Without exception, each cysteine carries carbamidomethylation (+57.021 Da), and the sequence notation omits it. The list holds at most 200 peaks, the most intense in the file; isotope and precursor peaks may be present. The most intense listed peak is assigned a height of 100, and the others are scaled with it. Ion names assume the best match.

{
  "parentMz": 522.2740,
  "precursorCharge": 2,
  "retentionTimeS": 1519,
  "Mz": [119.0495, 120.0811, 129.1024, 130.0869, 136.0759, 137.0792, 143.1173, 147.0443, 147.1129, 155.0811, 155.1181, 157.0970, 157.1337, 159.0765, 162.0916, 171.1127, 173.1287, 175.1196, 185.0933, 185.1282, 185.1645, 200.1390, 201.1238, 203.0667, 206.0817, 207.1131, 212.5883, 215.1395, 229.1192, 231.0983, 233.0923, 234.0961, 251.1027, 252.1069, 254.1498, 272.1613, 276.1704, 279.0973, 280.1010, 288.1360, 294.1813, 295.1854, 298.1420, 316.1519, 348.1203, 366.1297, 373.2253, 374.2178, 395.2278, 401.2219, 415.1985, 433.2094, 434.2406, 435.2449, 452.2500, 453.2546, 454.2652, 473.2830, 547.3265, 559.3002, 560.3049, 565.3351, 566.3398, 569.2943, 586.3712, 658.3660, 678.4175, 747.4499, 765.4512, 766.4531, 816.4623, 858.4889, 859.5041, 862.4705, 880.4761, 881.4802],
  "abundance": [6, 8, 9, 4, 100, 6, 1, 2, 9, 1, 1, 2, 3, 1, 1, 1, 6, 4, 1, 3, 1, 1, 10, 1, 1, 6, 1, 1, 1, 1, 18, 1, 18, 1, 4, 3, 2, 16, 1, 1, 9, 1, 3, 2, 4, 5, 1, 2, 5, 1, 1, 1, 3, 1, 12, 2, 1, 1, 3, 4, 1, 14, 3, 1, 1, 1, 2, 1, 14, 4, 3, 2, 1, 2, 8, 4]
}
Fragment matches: 120.0811 is Imm-F, 129.1024 is y1-H2O, 130.0869 is y1-NH3, 136.0759 is Imm-Y, 137.0792 is Imm-Y iso1, 143.1173 is internal LG-CO, 147.1129 is y1, 159.0765 is internal GT, 171.1127 is internal LG, 173.1287 is internal SI-CO, 201.1238 is internal SI, 203.0667 is internal DS, 251.1027 is a2, 252.1069 is a2 iso1, 254.1498 is internal LGT-H2O, 272.1613 is internal LGT, 276.1704 is y2-H2O, 279.0973 is b2, 280.1010 is b2 iso1, 294.1813 is y2, 295.1854 is y2 iso1, 298.1420 is internal DSI-H2O, 316.1519 is internal DSI, 348.1203 is b3-H2O, 366.1297 is b3, 395.2278 is y3, 434.2406 is y4-H2O, 435.2449 is y4-H2O iso1, 452.2500 is y4, 453.2546 is y4 iso1, 547.3265 is y5-H2O, 565.3351 is y5, 566.3398 is y5 iso1, 678.4175 is y6, 765.4512 is y7, 766.4531 is y7 iso1, 862.4705 is y8-H2O, 880.4761 is y8, 881.4802 is y8 iso1
Proposed sequence: YDSILGTFK (confident)
Modified residues: none
Monoisotopic mass: 1042.5335 Da
Intensity explained: 79%
Bonds covered: 8 of 8

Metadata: Proteins were proteolysed with trypsin. Instrument = Q Exactive.